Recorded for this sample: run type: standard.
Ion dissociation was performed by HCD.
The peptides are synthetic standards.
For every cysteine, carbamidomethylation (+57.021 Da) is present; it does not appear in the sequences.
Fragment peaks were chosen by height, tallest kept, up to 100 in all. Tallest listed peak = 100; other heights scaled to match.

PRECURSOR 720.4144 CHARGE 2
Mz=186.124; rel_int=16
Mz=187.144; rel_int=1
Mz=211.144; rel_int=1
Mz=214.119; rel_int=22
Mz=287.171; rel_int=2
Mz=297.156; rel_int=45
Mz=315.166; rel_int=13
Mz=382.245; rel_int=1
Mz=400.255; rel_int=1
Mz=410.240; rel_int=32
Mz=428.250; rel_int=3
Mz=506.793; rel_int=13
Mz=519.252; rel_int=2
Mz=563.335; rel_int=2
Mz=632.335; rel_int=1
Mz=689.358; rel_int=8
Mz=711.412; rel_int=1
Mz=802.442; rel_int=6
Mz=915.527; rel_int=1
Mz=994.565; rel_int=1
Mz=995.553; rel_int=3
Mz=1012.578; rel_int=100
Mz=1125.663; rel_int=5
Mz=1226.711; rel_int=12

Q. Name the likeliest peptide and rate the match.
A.
* NVTIPIIGLNNSGK: 99%

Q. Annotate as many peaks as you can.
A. {"y10+": 1012.578, "b3-H2O+": 297.156, "b4-H2O+": 410.240, "b2+": 214.119, "a2+": 186.124, "b3+": 315.166, "y10++": 506.793, "y12+": 1226.711, "y7+": 689.358, "y8+": 802.442, "y11+": 1125.663, "b4+": 428.250, "y10-NH3+": 995.553, "y11++": 563.335, "y5+": 519.252, "a3+": 287.171, "y9+": 915.527, "IP internal": 211.144, "y10-H2O+": 994.565, "a4+": 400.255, "y6+": 632.335, "precursor-H2O++": 711.412}

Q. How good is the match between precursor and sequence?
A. The theoretical m/z is 720.4145, which gives an error of -0.1 ppm.

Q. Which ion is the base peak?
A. You are looking at y10+ at m/z 1012.578, which corresponds to the last 10 residues (PIIGLNNSGK), charge 1+.

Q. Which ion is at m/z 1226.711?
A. m/z 1226.711 is y12+: the last 12 residues (TIPIIGLNNSGK), charge 1+.